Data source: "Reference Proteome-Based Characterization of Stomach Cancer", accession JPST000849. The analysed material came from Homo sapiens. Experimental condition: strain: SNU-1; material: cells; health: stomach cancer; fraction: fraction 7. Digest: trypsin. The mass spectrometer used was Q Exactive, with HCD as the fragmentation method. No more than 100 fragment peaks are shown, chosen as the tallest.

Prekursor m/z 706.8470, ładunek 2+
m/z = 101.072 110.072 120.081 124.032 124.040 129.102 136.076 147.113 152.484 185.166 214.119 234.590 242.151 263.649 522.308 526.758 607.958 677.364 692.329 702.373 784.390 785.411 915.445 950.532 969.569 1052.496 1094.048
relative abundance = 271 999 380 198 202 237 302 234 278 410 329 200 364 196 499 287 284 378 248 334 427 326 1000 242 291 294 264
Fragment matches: imm(Q) = 101.072 | imm(H) = 110.072 | imm(F) = 120.081 | b2 = 214.119 | y5 = 522.308 | y9 2+ = 526.758 | y7 = 784.390 | y8 = 915.445 | y9 = 1052.496
Likeliest peptide: VNFHMFDVGGQR[+6.0201]
Confidence in the match: 0.90
Mods: a heavy SILAC label on R12
Calculated mass: 1411.6762 Da
Bond coverage: 5 of 11
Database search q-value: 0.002
Order not fixed by the main ion series: V1-N2, F6-D7, V8-R12